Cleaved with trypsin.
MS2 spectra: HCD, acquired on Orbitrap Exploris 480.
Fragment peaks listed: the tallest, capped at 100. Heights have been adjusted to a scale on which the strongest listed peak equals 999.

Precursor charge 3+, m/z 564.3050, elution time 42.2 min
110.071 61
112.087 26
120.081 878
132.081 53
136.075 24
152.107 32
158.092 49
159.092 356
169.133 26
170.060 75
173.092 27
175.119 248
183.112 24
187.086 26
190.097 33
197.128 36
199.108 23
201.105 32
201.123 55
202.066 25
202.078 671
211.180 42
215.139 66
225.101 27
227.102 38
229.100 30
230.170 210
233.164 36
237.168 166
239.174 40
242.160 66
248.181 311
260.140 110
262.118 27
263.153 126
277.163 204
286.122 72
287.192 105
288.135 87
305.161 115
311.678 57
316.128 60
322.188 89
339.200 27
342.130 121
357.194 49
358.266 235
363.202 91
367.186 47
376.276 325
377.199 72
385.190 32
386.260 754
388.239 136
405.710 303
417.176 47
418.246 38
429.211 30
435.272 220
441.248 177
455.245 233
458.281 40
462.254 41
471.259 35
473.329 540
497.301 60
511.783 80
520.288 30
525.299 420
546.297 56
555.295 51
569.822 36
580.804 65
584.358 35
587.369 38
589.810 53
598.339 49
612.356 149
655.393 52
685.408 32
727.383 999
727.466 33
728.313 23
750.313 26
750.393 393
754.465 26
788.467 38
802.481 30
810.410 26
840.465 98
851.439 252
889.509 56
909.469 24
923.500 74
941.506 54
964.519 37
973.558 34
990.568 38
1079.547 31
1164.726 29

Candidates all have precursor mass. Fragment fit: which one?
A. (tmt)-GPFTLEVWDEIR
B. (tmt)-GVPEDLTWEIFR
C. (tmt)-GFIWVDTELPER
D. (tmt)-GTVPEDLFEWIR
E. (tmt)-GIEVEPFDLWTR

Choose B, (tmt)-GVPEDLTWEIFR. b and y ion matches: 4 for A, 13 for B, 2 for C, 6 for D and 3 for E.

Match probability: 0.99
Fragment annotation: 112.087: imm R-NH3, 120.081: imm F, 158.092: y1-NH3, 159.092: imm W, 169.133: int(VP-CO), 175.119: y1, 197.128: int(VP), 199.108: int(PE-CO), 215.139: int(LT), 227.102: int(PE), 230.170: tag ion, 260.140: int(TW-CO), 287.192: b1, 288.135: int(TW), 305.161: y2-NH3, 316.128: int(WE), 322.188: y2, 342.130: int(PED), 358.266: a2, 367.186: y5-NH3++, 386.260: b2, 417.176: int(TWE), 418.246: y3-NH3, 429.211: int(WEI), 435.272: y3, 584.358: a4, 612.356: b4, 727.383: b5, 750.393: y5, 840.465: b6, 851.439: y6, 923.500: b7-H2O, 941.506: b7, 964.519: y7, 1079.547: y8